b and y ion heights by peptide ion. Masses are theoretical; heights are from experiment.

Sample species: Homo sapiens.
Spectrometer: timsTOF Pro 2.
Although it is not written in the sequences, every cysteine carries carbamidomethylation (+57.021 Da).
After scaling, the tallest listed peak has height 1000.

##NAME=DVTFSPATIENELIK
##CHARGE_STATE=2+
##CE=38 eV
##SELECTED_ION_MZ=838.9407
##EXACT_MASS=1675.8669
peak_mz  Abund  assignment
215.103  314  b2
316.150  1000  b3
373.281  343  y3
463.219  650  b4
550.251  486  b5
616.366  93  y5
647.304  186  b6
745.409  307  y6
819.388  93  b8
858.493  164  y7
959.541  79  y8
1030.578  207  y9
1061.515  157  b10
1127.631  279  y10
1214.663  243  y11

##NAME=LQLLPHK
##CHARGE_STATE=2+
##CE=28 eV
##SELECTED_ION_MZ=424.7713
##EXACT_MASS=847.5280
peak_mz  Abund  assignment
242.150  95  b2
284.172  108  y2
355.234  82  b3
381.224  1000  y3
494.309  142  y4
565.371  69  b5
607.393  190  y5
735.451  136  y6

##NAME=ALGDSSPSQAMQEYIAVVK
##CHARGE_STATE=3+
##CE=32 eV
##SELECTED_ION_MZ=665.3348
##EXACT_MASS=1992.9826
peak_mz  Abund  assignment
246.181  651  y2
416.287  746  y4
444.209  159  b5
475.271  413  y8^2+
529.371  683  y5
531.241  1000  b6
640.339  698  y11^2+
692.434  159  y6
732.382  698  y13^2+
775.898  206  y14^2+
821.477  159  y7
843.384  508  b9
905.438  730  y17^2+
914.421  635  b10
949.535  175  y8
961.980  190  y18^2+
1151.613  365  y10

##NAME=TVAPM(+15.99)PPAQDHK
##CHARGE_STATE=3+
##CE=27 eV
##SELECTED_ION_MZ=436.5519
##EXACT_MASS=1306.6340
peak_mz  Abund  assignment
201.123  416  b2
284.172  451  y2
348.177  195  y6^2+
369.213  195  b4
396.704  558  y7^2+
399.199  372  y3
470.221  743  y8^2+
518.748  867  y9^2+
527.257  398  y4
554.266  522  y10^2+
581.271  230  b11^2+
598.294  708  y5
695.347  522  y6
792.400  1000  y7
1036.488  310  y9

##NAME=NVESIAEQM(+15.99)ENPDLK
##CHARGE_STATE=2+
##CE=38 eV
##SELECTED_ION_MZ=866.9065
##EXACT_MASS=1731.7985
peak_mz  Abund  assignment
430.193  909  b4
472.277  1000  y4
543.277  218  b5
586.320  400  y5
715.362  854  y6
862.398  364  y7
1018.451  236  b9

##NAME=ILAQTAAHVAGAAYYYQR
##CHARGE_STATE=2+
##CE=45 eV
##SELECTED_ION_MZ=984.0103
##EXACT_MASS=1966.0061
peak_mz  Abund  assignment
527.319  216  b5
598.356  1000  b6
629.304  471  y4
806.452  529  b8
991.463  961  y8
1062.500  196  y9

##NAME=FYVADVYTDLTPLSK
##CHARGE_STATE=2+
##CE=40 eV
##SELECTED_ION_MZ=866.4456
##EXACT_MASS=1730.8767
peak_mz  Abund  assignment
234.145  85  y2
311.139  344  b2
347.229  196  y3
410.207  281  b3
444.282  1000  y4
481.245  270  b4
545.329  226  y5
596.271  256  b5
658.413  200  y6
695.340  281  b6
773.440  156  y7
858.403  48  b7
874.488  152  y8
1037.551  133  y9
1074.478  89  b9
1136.620  85  y10
1251.647  133  y11
1322.684  359  y12
1421.752  100  y13

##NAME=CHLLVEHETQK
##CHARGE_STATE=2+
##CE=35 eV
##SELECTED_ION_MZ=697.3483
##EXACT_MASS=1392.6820
peak_mz  Abund  assignment
275.171  245  y2
298.097  1000  b2
376.219  148  y3
411.181  613  b3
505.262  71  y4
524.265  555  b4
623.333  174  b5
642.321  142  y5
752.376  135  b6
771.363  77  y6
870.432  71  y7
889.435  310  b7
983.516  65  y8
1096.600  65  y9

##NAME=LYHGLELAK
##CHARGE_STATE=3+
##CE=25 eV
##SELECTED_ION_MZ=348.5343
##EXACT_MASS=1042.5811
peak_mz  Abund  assignment
218.150  700  y2
331.234  383  y3
384.224  1000  y7^2+
414.214  867  b3
460.277  783  y4
465.756  600  y8^2+
471.235  417  b4
584.319  417  b5
630.382  167  y6
713.362  883  b6

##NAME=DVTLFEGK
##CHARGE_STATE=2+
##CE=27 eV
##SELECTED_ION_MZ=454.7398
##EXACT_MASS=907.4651
peak_mz  Abund  assignment
215.103  291  b2
316.150  236  b3
333.177  643  y3
480.245  818  y4
593.329  376  y5
694.377  1000  y6
705.345  67  b6
793.445  61  y7

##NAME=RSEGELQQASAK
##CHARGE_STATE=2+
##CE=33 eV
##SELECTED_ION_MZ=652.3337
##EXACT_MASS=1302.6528
peak_mz  Abund  assignment
305.182  750  y3
373.183  931  b3
376.219  639  y4
430.204  361  b4
504.278  486  y5
559.247  1000  b5
632.336  306  y6
672.331  569  b6
745.420  319  y7
800.390  458  b7
928.448  319  b8
931.484  333  y9
999.485  375  b9
1086.517  319  b10
1157.555  333  b11

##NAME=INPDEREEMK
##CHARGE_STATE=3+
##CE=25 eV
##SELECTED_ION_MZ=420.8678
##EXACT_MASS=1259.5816
peak_mz  Abund  assignment
278.153  165  y2
346.673  129  y5^2+
407.196  211  y3
411.195  330  y6^2+
468.708  172  y7^2+
517.235  1000  y8^2+
536.238  92  y4
557.745  106  b9^2+
574.256  489  y9^2+
692.340  33  y5
821.382  201  y6
936.409  89  y7
1033.462  36  y8

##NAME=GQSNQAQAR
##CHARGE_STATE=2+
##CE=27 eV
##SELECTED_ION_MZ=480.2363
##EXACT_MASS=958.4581
peak_mz  Abund  assignment
273.119  183  b3
374.215  437  y3
387.162  176  b4
445.252  387  y4
515.221  275  b5
573.310  704  y5
687.353  535  y6
714.317  176  b7
774.385  1000  y7

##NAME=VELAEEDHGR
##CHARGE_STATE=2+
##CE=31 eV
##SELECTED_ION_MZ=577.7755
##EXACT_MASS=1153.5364
peak_mz  Abund  assignment
229.118  1000  b2
342.202  849  b3
369.199  167  y3
413.239  182  b4
613.269  348  y5
742.311  1000  y6
813.349  939  y7
923.411  530  b8
926.433  621  y8